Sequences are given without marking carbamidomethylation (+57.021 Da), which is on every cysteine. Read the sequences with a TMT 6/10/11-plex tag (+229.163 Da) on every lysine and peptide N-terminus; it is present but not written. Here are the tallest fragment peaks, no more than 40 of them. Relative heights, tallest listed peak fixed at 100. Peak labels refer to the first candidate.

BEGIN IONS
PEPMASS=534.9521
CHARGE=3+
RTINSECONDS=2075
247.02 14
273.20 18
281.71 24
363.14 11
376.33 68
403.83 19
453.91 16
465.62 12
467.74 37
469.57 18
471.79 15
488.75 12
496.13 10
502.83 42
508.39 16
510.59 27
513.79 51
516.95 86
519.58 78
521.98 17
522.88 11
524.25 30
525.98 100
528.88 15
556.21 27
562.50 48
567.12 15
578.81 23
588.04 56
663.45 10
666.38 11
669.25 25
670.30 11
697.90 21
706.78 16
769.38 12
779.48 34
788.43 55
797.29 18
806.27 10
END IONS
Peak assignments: 556.21 y(4) | 669.25 y(5) +L | 806.27 y(6) +H | 403.83 y(6) 2+ | 469.57 y(7) 2+ +M | 496.13 b(2) +EH | 567.12 b(3) +A | 666.38 b(4) +V | 797.29 b(5) +M | 467.74 b(6) 2+ +H | 524.25 b(7) 2+ +L | 528.88 prec-H2O 3+ | 670.30 y(5) isotope
Peptide candidates:
1. EHAVMHLFYAR, 99%
Modifications: only the fixed ones
Formula: C71[13C]4H112N19[15N]O17S
Monoisotopic mass: 1601.8340 Da
Precursor mass error: +0.3 ppm
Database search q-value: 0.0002
From protein: Leucine--tRNA ligase, mitochondrial (LARS2, Q15031)
Organism: Homo sapiens
Measured neutral mass: 1601.834 Da

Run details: The sample material stems from Homo sapiens. Recorded for this sample: material: cells; health: high grade serous ovarian cancer; extract: acetyl-lysine peptide enrichment (acetylome); multiplexed conditions: cell line pairs (platinum-sensitive and resistant), carboplatin 8 h, 24 h or vehicle, plus bridge channel. The proteins had been digested by trypsin. The peptide ions were fragmented by CID; the mass spectrometer was Orbitrap Fusion. Fragments were measured at unit resolution, so match them within 0.5 m/z.